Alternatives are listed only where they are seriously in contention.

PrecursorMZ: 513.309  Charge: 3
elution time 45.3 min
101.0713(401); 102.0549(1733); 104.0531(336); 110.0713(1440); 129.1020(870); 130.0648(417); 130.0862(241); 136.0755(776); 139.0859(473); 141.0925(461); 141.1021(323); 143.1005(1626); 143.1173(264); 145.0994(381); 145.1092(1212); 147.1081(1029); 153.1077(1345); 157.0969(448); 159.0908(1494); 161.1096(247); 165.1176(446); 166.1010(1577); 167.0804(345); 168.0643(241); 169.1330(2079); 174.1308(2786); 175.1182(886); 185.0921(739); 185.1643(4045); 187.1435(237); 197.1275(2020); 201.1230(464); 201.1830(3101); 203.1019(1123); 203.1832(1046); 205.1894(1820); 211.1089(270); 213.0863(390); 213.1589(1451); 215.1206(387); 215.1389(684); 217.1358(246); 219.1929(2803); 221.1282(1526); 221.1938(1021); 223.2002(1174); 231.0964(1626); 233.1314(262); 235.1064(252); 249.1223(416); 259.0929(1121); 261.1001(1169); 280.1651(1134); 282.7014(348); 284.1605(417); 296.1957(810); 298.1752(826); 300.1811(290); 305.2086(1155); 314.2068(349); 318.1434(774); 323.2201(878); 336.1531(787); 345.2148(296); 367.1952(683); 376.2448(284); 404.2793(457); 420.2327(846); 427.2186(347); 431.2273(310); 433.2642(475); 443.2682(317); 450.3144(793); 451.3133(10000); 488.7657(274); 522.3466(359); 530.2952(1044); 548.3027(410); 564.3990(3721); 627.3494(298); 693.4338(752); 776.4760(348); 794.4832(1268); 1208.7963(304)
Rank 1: VLTFSPVTELK[iTRAQ8plex]
Est. probability: 99%
Other candidates: nothing close
Modified residues: an iTRAQ 8-plex tag on K11
Monoisotopic mass: 1536.9070 Da
Protein's organism: Ctenopharyngodon idella
Order not fixed by the main ion series: V1-L2, F4-S5, P6-V7
Explained peaks:
102.0549 → E immonium
185.1643 → a2
213.1589 → b2
280.1651 → internal-PVT-H2O
282.7014 → y2++
296.1957 → b3-H2O
298.1752 → internal-PVT
305.2086 → whole tag
314.2068 → b3
318.1434 → internal-TFS-H2O
336.1531 → internal-TFS
431.2273 → internal-FSPV
443.2682 → b4-H2O
451.3133 → y1
530.2952 → b5-H2O
548.3027 → b5
564.3990 → y2
627.3494 → b6-H2O
693.4338 → y3
776.4760 → y4-H2O
794.4832 → y4

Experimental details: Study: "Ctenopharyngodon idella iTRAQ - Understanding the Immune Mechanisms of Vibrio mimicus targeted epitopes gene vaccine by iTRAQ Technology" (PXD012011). This one is from Ctenopharyngodon idella. Grass carp were immunised with a targeted-epitope gene vaccine against Vibrio mimicus and the host proteome was compared with a control using iTRAQ labelling. The samples were the same as those used for RNA sequencing. The protease used was trypsin. Analysis was carried out on Q Exactive.